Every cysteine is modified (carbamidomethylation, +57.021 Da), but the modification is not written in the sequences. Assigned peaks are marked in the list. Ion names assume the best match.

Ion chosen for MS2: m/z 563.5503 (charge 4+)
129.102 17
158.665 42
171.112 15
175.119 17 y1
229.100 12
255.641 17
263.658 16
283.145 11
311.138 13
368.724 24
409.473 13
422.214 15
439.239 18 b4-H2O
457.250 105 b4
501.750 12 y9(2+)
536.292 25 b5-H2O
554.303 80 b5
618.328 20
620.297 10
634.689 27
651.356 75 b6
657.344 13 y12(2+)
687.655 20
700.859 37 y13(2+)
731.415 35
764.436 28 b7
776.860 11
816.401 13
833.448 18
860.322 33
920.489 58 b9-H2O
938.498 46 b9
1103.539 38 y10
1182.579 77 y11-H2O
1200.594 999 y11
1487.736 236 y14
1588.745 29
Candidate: RAQTPPISSLPTSPSDEVGRR [0.99]
Modifications: none; Calculated mass: 2250.1717 Da; Precursor error: +0.2 ppm; Explained intensity: 82%; Cleavages seen: 10 of 20; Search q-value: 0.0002; Residues the ladder does not order: R1-T4, S13-R20

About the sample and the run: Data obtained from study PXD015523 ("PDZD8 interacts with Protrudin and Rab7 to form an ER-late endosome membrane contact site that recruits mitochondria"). The biological source of the sample is Homo sapiens. Sample details: strain: HCT116; material: cells; treatment: DSP crosslinking; extract: immunoprecipitation, on-bead tryptic digest. For digestion, trypsin was used. Instrument of acquisition: Q Exactive Plus. These are deconvoluted peaks, so an ion of higher charge, the precursor included, can appear at its 1+ m/z.